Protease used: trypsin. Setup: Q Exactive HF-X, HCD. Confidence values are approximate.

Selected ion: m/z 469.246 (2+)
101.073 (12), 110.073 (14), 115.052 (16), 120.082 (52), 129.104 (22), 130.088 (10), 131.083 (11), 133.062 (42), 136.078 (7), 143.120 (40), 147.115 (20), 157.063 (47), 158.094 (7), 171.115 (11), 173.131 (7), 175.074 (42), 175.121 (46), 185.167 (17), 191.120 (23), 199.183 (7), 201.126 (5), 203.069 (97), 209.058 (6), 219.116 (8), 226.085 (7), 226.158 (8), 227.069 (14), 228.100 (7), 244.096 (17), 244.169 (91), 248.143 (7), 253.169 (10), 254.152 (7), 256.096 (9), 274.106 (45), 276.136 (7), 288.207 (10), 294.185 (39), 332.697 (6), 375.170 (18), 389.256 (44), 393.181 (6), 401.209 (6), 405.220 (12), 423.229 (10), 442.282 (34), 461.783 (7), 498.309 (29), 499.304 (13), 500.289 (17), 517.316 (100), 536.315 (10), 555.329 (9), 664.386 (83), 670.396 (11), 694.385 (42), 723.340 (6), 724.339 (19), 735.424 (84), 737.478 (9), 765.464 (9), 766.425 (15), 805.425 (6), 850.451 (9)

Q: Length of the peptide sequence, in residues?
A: It contains 8 residues.

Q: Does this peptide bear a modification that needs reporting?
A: No, none.

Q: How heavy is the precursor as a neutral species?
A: Neutral mass: 936.477 Da; formula: (m/z − 1.00728) × 2.

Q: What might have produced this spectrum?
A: SDAFQTLR - firm

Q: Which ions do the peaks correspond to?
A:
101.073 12 imm(Q)
110.073 14 unknown
115.052 16 unknown
120.082 52 imm(F)
129.104 22 unknown
130.088 10 unknown
131.083 11 unknown
133.062 42 unknown
136.078 7 unknown
143.120 40 unknown
147.115 20 unknown
157.063 47 unknown
158.094 7 y1-NH3
171.115 11 unknown
173.131 7 unknown
175.074 42 a2
175.121 46 y1
185.167 17 unknown
191.120 23 int(AF-CO)
199.183 7 unknown
201.126 5 unknown
203.069 97 b2
209.058 6 unknown
219.116 8 int(AF)
226.085 7 unknown
226.158 8 unknown
227.069 14 unknown
228.100 7 unknown
244.096 17 unknown
244.169 91 unknown
248.143 7 int(FQ-CO)
253.169 10 unknown
254.152 7 unknown
256.096 9 b3-H2O
274.106 45 b3
276.136 7 int(FQ)
288.207 10 y2
294.185 39 unknown
332.697 6 y5 2+
375.170 18 unknown
389.256 44 y3
393.181 6 unknown
401.209 6 unknown
405.220 12 unknown
423.229 10 unknown
442.282 34 unknown
461.783 7 unknown
498.309 29 unknown
499.304 13 y4-H2O
500.289 17 y4-NH3
517.316 100 y4
536.315 10 unknown
555.329 9 unknown
664.386 83 y5
670.396 11 unknown
694.385 42 unknown
723.340 6 unknown
724.339 19 unknown
735.424 84 y6
737.478 9 unknown
765.464 9 unknown
766.425 15 unknown
805.425 6 unknown
850.451 9 y7

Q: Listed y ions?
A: y1, y2, y3, y4, y5, y6 and y7.